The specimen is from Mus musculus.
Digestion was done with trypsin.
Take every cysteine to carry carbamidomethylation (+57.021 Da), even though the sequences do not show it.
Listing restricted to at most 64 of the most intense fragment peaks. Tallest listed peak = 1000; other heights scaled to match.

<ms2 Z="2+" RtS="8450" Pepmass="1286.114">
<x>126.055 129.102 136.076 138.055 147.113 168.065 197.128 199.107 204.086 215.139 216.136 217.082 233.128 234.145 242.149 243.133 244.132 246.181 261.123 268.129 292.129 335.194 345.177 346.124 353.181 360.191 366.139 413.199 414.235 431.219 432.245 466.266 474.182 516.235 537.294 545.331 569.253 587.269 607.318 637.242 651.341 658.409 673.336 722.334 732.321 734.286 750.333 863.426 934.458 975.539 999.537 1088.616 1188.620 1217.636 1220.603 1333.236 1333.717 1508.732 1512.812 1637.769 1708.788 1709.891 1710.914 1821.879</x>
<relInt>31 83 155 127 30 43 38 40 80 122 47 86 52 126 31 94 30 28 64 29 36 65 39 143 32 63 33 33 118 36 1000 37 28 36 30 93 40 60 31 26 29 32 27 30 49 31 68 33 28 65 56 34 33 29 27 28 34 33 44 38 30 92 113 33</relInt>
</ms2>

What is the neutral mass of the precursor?
2570.213 Da, obtained as 2 × (m/z − 1.00728).

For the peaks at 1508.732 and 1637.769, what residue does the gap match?
The spacing comes out at 129.037. That corresponds to glutamate (E), residue mass 129.043.

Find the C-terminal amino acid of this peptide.
K = lysine.

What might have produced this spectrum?
TDEIGAYLAECMELSTELIPTSK
Conf.: high, 99%

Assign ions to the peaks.
y1-H2O at 129.102 | Imm-Y at 136.076 | y1 at 147.113 | int. PT at 199.107 | int. EI-CO at 215.139 | y2-H2O at 216.136 | b2 at 217.082 | y2 at 234.145 | int. IGA at 242.149 | int. EI at 243.133 | int. GAY at 292.129 | y3 at 335.194 | b3 at 346.124 | y4-H2O at 414.235 | y4 at 432.245 | b5 at 516.235 | y5 at 545.331 | b6-H2O at 569.253 | b6 at 587.269 | y6 at 658.409 | a7 at 722.334 | b7-H2O at 732.321 | b7 at 750.333 | b8 at 863.426 | b9 at 934.458 | y9 at 975.539 | y10 at 1088.616 | y13 at 1508.732 | y14 at 1637.769 | y15 at 1708.788 | y16 at 1821.879

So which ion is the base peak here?
What appears at m/z 432.245 is y4, namely the last 4 residues (PTSK), charge 1+.

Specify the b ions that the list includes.
b2, b3, b5, b6, b7, b8 and b9.

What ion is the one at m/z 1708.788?
At m/z 1708.788 the ion is y15, which denotes the last 15 residues (AECMELSTELIPTSK), charge 1+.

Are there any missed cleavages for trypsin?
None were missed.